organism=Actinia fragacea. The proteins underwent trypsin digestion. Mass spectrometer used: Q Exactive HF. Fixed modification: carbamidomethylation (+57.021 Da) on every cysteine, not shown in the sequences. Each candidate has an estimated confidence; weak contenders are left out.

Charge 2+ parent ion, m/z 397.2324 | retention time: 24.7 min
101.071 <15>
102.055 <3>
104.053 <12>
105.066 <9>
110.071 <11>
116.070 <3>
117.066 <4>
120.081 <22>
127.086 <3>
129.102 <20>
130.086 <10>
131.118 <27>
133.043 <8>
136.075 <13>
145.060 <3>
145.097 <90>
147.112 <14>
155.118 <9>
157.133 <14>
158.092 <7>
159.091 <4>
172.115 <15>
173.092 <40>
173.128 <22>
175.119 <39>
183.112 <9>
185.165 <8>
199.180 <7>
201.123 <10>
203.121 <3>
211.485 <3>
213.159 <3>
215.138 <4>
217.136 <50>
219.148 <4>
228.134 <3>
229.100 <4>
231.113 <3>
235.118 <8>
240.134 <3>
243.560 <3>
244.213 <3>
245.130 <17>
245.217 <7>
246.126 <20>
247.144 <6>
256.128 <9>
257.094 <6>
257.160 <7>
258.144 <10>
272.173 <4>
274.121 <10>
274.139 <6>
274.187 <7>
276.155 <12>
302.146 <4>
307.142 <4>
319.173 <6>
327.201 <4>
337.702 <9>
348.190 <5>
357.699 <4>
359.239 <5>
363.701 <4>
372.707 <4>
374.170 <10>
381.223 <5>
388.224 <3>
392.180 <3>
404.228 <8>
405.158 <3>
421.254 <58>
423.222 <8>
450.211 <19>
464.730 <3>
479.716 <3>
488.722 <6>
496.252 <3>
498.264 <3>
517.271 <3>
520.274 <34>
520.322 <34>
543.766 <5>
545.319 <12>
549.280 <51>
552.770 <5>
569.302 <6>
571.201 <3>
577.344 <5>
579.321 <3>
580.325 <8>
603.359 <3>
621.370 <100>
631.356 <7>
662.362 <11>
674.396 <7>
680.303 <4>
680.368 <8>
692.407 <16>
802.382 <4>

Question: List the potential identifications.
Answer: TATVFVR
Probability correct: 99%

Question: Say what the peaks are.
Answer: {"imm(F)": 120.081, "a2": 145.097, "y1-17": 158.092, "b2": 173.092, "internal-TV-28": 173.128, "y1": 175.119, "internal-TV-18": 183.112, "internal-TV": 201.123, "internal-VF-28": 219.148, "internal-VF": 247.144, "b3-18": 256.128, "y2-17": 257.160, "b3": 274.139, "y2": 274.187, "y6-18(2+)": 337.702, "internal-TVF": 348.190, "precursor-18(2+)": 388.224, "y3-17": 404.228, "y3": 421.254, "b5": 520.274, "y4": 520.322, "y5-18": 603.359, "y5": 621.370, "y6-18": 674.396, "y6": 692.407}

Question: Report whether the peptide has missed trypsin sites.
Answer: It has none.

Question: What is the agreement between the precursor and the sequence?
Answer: m/z (calc) = 397.2320; error = +1.1 ppm.

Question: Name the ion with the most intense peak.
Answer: m/z 621.370: y5, the last 5 residues (TVFVR), charge 1+.